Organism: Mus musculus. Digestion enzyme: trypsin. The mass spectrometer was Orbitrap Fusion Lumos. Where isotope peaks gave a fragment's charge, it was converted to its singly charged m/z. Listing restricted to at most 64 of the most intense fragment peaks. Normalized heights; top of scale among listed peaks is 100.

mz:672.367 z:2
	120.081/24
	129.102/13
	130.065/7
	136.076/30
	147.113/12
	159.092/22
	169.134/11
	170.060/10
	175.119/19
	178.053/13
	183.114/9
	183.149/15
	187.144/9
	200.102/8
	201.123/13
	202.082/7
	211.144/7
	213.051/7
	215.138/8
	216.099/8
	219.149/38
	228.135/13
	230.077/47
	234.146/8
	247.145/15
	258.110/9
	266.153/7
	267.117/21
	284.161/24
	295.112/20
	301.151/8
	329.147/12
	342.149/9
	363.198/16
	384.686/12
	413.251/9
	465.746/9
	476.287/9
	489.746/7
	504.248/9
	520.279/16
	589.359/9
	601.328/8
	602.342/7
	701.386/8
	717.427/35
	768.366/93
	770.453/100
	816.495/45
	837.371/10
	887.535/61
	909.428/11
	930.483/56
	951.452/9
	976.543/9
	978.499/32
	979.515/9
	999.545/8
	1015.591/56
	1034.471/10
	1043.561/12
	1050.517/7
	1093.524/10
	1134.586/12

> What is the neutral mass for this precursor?
1342.719 Da, which is the difference m/z − 1.00728 multiplied by 2.

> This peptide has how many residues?
12 residues.

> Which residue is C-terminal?
Arginine, written R.

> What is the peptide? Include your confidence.
DNVQAVQLLSTR
Confidence in the match: secure, 99%

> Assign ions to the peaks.
175.119 y(1) | 363.198 y(3) | 476.287 y(4) | 589.359 y(5) | 717.427 y(6) | 816.495 y(7) | 887.535 y(8) | 1015.591 y(9) | 230.077 b(2) | 329.147 b(3) | 213.051 b(2)-NH3 | 202.082 a(2) | 301.151 a(3)

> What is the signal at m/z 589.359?
The ion y(5) gives the peak at m/z 589.359; it corresponds to the last 5 residues (LLSTR), charge 1+.